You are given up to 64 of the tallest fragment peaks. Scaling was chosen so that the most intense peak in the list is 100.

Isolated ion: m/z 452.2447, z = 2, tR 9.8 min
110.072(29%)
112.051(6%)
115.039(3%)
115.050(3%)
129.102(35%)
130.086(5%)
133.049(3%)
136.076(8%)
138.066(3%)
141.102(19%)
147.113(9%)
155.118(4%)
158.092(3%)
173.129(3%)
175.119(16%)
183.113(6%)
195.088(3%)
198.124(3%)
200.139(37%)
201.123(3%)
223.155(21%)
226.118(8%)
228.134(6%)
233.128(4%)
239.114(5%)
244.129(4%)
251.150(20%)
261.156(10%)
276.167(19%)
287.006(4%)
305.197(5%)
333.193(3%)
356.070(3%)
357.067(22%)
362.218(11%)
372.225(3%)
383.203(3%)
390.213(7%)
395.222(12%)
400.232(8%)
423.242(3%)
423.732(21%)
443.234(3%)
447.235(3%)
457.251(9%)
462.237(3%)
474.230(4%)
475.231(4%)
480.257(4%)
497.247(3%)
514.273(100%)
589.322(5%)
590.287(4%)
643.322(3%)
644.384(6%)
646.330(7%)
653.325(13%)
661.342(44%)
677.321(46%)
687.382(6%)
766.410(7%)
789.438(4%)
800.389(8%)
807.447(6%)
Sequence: K(+114.04)FGGPGAR
Est. probability: 0.99
Modified residues: a diglycine remnant of ubiquitin on K1; Formula: C39H62N14O11; Calculated mass: 902.4722 Da; Bonds covered: 5 of 7; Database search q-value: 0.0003; Source protein: 40s ribosomal protein s16 (A0A0F7SWQ1); Position in protein: 126-133; Species: Phaffia rhodozyma; Observed mass: 902.475 Da; Order taken from the database: P5-A7
Assigned peaks: 158.09 = y1-17, 175.12 = y1, 226.12 = internal-PGA, 362.22 = a2, 383.20 = y4-17, 390.21 = b2, 400.23 = y4, 443.23 = p-18^2+, 447.24 = b3, 457.25 = y5, 497.25 = y6-17, 514.27 = y6, 661.34 = y7

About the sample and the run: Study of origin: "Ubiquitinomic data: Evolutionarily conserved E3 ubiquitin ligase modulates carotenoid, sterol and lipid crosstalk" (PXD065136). The sample was sourced from Phaffia rhodozyma. Sample conditions: strain: CBS 6938; material: cells; time: 12 h culture; extract: K-ε-GG ubiquitin remnant peptide enrichment. Cleaved with trypsin. Acquisition details: instrument Q Exactive HF-X, fragmentation HCD.